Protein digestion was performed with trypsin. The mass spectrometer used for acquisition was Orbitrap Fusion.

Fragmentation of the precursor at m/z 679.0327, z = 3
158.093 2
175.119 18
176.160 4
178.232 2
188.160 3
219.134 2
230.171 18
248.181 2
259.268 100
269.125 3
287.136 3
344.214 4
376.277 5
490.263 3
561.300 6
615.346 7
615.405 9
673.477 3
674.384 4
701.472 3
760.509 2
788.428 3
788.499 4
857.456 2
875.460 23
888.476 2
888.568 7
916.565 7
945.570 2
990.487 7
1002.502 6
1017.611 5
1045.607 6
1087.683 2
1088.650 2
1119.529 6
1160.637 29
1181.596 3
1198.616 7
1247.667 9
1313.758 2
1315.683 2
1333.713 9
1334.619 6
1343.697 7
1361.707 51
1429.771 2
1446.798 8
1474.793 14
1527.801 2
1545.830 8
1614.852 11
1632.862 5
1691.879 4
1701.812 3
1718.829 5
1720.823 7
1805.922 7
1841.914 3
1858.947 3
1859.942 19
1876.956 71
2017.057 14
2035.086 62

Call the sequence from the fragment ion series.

Given a precursor m/z of 679.0327 and a charge of 3+, the neutral mass equals 2034.076 Da.

y series from the C-terminal end, starting value H2O + H+ (19.018):
y1 175.119: +156.101 = R
y 490.263: +315.144 = an unread stretch
y 561.300: +71.037 = A
y 674.384: +113.084 = L/I
y 788.428: +114.044 = N
y 875.460: +87.032 = S
y 990.487: +115.027 = D
y 1119.529: +129.042 = E
y 1334.619: +215.090 = tentatively N + T, or Q + S, order unknown
y 1691.879: +357.260 = K(+229.16)
Intact peptide (MH+) less the final y ion: 343.20 = N with the terminal +229.16

The b series goes from the N-terminus, and its starting value is a proton (1.007):
b1 344.214: +343.207 = N with the terminal +229.16
b2 701.472: +357.258 = K(+229.16)
b3 788.499: +87.027 = S
b4 916.565: +128.066 = Q
b5 1045.607: +129.042 = E
b6 1160.637: +115.030 = D
b7 1247.667: +87.030 = S
b8 1361.707: +114.040 = N
b9 1474.793: +113.086 = L/I
b10 1545.830: +71.037 = A
b11 1632.862: +87.032 = S
What remains between the final b ion and the whole peptide (MH+, less water)? 384.21 = an unread stretch

From b 1632.862, y 175.119 and the neutral mass: 228.11 = tentatively D + L/I, or E + V, or M + P, order unknown

Putting the steps together: (+229.16)-NK(+229.16)SQEDSNLAS[228.11]R. This is not a full sequence. Read L as L or I.

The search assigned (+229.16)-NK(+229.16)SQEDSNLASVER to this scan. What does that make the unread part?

228.11 Da is VE, whose residues add up to 228.111.
The whole peptide comes to 2034.075 Da, against 2034.076 measured.

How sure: high
Labelled peaks: y1 = 175.119; y4 = 490.263; y5 = 561.300; y6 = 674.384; y7 = 788.428; y8 = 875.460; y9 = 990.487; y10 = 1119.529; y12 = 1334.619; y13 = 1691.879; b1 = 344.214; b2 = 701.472; b3 = 788.499; b4 = 916.565; b5 = 1045.607; b6 = 1160.637; b7 = 1247.667; b8 = 1361.707; b9 = 1474.793; b10 = 1545.830; b11 = 1632.862; y1-NH3 = 158.093; y2-NH3 = 287.136; y8-H2O = 857.456; b8-H2O = 1343.697; b11-H2O = 1614.852; a2 = 673.477; a3 = 760.509; a4 = 888.568; a5 = 1017.611; a8 = 1333.713; a9 = 1446.798; parent = 2035.086; cleaved tag = 230.171